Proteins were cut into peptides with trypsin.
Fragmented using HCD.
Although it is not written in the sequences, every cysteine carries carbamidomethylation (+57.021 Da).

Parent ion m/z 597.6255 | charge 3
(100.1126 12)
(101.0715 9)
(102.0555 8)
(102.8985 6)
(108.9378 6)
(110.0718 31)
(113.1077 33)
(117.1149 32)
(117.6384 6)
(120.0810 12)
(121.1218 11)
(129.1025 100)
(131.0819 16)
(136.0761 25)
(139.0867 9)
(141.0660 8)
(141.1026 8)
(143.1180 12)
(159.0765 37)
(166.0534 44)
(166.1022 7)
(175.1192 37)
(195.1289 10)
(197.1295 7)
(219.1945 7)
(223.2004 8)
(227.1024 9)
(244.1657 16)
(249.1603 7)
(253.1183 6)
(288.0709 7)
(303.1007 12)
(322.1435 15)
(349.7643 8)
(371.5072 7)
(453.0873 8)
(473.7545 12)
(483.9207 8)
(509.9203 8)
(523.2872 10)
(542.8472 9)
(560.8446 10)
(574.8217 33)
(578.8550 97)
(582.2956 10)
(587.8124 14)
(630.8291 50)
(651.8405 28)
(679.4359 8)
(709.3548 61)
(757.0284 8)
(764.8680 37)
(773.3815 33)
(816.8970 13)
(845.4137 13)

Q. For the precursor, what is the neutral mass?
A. Taking the proton mass 1.00728 off the m/z and then multiplying by 3 gives 1789.855 Da.

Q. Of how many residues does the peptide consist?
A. It contains 15 residues.

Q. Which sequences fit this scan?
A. TGSQDQEVHRTVFMR
Match confidence: 99%

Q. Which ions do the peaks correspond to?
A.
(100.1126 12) unknown
(101.0715 9) Imm-Q
(102.0555 8) Imm-E
(102.8985 6) unknown
(108.9378 6) unknown
(110.0718 31) Imm-H
(113.1077 33) unknown
(117.1149 32) unknown
(117.6384 6) unknown
(120.0810 12) Imm-F
(121.1218 11) unknown
(129.1025 100) unknown
(131.0819 16) a2
(136.0761 25) unknown
(139.0867 9) unknown
(141.0660 8) b2-H2O
(141.1026 8) unknown
(143.1180 12) unknown
(159.0765 37) b2
(166.0534 44) unknown
(166.1022 7) unknown
(175.1192 37) y1
(195.1289 10) unknown
(197.1295 7) unknown
(219.1945 7) unknown
(223.2004 8) unknown
(227.1024 9) unknown
(244.1657 16) unknown
(249.1603 7) unknown
(253.1183 6) unknown
(288.0709 7) unknown
(303.1007 12) unknown
(322.1435 15) unknown
(349.7643 8) unknown
(371.5072 7) unknown
(453.0873 8) unknown
(473.7545 12) y7++
(483.9207 8) unknown
(509.9203 8) unknown
(523.2872 10) y8++
(542.8472 9) unknown
(560.8446 10) unknown
(574.8217 33) unknown
(578.8550 97) unknown
(582.2956 10) unknown
(587.8124 14) y9++
(630.8291 50) unknown
(651.8405 28) y10++
(679.4359 8) unknown
(709.3548 61) y11++
(757.0284 8) unknown
(764.8680 37) y12-NH3++
(773.3815 33) y12++
(816.8970 13) y13++
(845.4137 13) y14++

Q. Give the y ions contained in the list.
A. y1, y7, y8, y9, y10, y11, y12, y13 and y14.

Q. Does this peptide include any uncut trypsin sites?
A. 1, on the C-terminal side of R10.

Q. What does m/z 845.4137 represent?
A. That peak, m/z 845.4137, is y14++: the last 14 residues (GSQDQEVHRTVFMR), charge 2+.

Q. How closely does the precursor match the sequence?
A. The m/z should be 597.6249 in theory, so the error is +1.0 ppm.